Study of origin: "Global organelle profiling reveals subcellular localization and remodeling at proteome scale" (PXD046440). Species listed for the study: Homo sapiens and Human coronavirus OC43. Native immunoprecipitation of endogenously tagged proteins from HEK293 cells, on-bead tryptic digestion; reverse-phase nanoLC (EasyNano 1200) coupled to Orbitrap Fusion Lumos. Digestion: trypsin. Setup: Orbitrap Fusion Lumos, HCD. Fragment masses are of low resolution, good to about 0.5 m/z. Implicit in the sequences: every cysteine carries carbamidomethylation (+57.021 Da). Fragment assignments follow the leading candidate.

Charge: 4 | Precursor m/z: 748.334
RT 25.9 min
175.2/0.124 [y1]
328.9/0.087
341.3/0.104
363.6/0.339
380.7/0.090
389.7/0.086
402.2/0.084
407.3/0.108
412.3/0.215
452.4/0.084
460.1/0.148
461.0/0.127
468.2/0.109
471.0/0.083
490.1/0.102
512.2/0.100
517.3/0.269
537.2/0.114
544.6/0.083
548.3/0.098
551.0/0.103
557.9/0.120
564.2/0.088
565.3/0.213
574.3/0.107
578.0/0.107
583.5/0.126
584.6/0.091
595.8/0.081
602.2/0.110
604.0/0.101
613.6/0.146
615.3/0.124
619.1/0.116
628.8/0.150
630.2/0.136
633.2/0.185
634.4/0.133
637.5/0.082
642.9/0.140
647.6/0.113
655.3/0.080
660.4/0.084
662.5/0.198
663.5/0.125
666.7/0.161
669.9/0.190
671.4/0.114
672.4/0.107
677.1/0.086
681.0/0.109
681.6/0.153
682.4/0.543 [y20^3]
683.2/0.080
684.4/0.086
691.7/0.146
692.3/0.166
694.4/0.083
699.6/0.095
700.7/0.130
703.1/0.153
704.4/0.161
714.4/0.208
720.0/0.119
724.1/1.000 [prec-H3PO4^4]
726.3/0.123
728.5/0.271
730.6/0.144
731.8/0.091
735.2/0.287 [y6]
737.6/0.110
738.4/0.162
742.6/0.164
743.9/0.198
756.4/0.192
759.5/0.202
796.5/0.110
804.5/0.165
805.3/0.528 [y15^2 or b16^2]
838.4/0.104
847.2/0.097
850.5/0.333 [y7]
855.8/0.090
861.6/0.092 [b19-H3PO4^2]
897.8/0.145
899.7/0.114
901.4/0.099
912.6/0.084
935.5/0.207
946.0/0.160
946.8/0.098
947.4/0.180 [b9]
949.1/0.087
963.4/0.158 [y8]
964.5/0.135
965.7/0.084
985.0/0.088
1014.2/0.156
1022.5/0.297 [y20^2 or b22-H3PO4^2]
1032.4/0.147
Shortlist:
- TPEGRAS[+79.9663]PAPGSGHPEGPGAHLDMNSLDR [tentative]
- T[+79.9663]PEGRASPAPGSGHPEGPGAHLDMNSLDR [tentative]
Localization is not certain.
From protein: Mitochondrial import receptor subunit TOM70 (TOMM70, O94826)
Position in protein: 85-113
Organism: Homo sapiens
Neutral mass: 2989.307 Da